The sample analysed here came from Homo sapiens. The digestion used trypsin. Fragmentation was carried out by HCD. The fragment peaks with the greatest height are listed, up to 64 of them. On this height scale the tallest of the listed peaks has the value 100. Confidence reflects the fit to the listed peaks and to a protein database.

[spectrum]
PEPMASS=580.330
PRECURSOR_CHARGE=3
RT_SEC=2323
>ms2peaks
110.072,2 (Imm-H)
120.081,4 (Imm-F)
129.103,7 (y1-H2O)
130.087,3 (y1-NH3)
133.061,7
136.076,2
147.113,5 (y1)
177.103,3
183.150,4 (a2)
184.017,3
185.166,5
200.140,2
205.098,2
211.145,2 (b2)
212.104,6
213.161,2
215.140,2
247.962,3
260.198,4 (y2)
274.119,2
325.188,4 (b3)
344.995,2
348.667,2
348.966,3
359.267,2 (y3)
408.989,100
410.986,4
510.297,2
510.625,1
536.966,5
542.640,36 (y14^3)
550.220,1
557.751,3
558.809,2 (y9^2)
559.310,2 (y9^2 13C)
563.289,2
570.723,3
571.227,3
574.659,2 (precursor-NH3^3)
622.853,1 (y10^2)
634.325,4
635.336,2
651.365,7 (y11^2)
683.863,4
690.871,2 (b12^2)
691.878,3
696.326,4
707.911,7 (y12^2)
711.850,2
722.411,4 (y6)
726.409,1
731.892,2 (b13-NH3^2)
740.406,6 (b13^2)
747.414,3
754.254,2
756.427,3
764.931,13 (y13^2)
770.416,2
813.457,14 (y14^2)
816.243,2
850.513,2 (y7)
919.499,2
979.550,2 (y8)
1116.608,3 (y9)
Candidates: {"LPNLGKHEKFSEVLK": "90%"}
Mods: none | Calculated mass: 1737.9778 Da | Share of listed intensity explained: 41% | Bonds covered: 12 of 14 | Source protein: Creatine kinase B-type (CKB, P12277) | Taxon: Homo sapiens | Observed mass: 1737.968 Da | Order not fixed by the main ion series: F10-E12